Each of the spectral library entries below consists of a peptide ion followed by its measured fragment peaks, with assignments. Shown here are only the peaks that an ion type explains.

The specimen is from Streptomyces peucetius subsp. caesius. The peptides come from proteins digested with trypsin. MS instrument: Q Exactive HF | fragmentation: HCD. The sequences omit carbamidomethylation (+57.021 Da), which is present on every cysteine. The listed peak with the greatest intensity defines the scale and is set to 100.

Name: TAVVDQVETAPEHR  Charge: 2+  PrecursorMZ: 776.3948
110.0720 6 (imm H)
141.1024 4 (internal AP-28)
143.1182 5 (internal AV-28)
145.0972 34 (a2)
155.0807 3 (b2-18)
158.0928 4 (y1-17)
169.0970 5 (internal AP)
171.1128 3 (internal AV)
171.1500 13 (internal VV-28)
173.0923 100 (b2)
175.1194 40 (y1)
199.1442 11 (internal VV)
244.0928 19 (internal DQ)
244.1649 5 (a3)
254.1515 6 (b3-18)
272.1606 89 (b3)
312.1783 43 (y2)
314.1714 13 (internal VVD)
343.1607 22 (internal VDQ)
343.2343 6 (a4)
353.2189 4 (b4-18)
371.2272 10 (b4)
442.2281 10 (internal VVDQ)
486.2553 8 (b5)
521.2443 5 (y4-17)
524.7628 3 (y9-18(2+))
525.2584 5 (y9-17(2+))
538.2740 71 (y4)
591.2875 4 (y10(2+))
596.3039 8 (b6-18)
609.3126 25 (y5)
614.3129 7 (b6)
640.8169 5 (y11(2+))
710.3588 48 (y6)
821.3892 6 (y7-18)
839.4012 91 (y7)
921.4454 3 (y8-17)
938.4724 51 (y8)
1048.5154 6 (y9-18)
1049.5027 12 (y9-17)
1066.5276 28 (y9)
1163.5476 4 (y10-18)
1164.5237 7 (y10-17)
1181.5569 64 (y10)
1280.6248 31 (y11)
1379.7010 5 (y12)
Est. probability: 0.99

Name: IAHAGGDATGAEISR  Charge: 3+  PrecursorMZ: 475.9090
102.0556 12 (imm E)
110.0717 93 (imm H)
112.0877 23 (imm R-17)
157.1082 13 (y1-18)
158.0931 22 (y1-17)
175.1192 100 (y1)
244.0927 12 (internal GDA)
245.1241 18 (y2-17)
258.1081 16 (internal GAE)
262.1525 44 (y2)
266.1237 8 (internal HAG)
322.1875 32 (b3)
375.2350 72 (y3)
388.6906 10 (b9-18(2+))
393.2271 12 (b4)
486.2708 25 (y4-18)
504.2792 75 (y4)
575.3148 50 (y5)
604.2881 9 (b7-18)
622.2941 39 (b7)
632.3351 92 (y6)
693.3309 37 (b8)
851.3954 20 (b10)
Est. probability: 0.99

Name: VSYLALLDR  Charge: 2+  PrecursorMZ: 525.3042
86.0970 97 (imm L/I)
88.0399 2 (imm D)
112.0874 4 (imm R-17)
136.0759 100 (imm Y)
157.1336 7 (internal LA-28)
158.0927 6 (y1-17)
159.1129 24 (a2)
169.0971 15 (b2-18)
175.1191 48 (y1)
185.1286 12 (internal LA)
187.1078 17 (b2)
199.1806 9 (internal LL-28)
201.1231 4 (internal LD-28)
223.1075 9 (internal SY-28)
227.1762 4 (internal LL)
229.1183 3 (internal LD)
249.1600 18 (internal YL-28)
251.1036 6 (internal SY)
277.1550 8 (internal YL)
290.1460 5 (y2)
332.1612 26 (b3-18)
348.1906 3 (internal YLA)
350.1701 6 (b3)
364.1885 5 (internal SYL)
403.2309 13 (y3)
516.3149 20 (y4)
587.3519 70 (y5)
700.4345 30 (y6)
863.5002 19 (y7)
950.5305 14 (y8)
Est. probability: 0.99